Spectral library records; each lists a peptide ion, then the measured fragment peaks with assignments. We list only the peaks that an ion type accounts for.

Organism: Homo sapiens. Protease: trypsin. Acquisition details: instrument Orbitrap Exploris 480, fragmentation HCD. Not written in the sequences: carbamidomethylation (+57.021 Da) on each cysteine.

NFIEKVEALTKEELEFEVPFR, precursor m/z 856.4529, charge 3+
#1 '120.0811' '999' immonium F
#2 '175.1194' '207' y1
#3 '234.1240' '740' a2
#4 '262.1194' '546' b2
#5 '375.2049' '279' b3
#6 '419.2413' '432' y3
#7 '518.3108' '415' y4
#8 '647.3524' '266' y5
#9 '711.8755' '170' y11 2+
#10 '731.4197' '178' b6
#11 '794.4233' '437' y6
#12 '923.4673' '390' y7
#13 '1036.5425' '308' y8
#14 '1097.0734' '222' y18 2+
#15 '1294.6375' '346' y10
Estimated probability: 0.99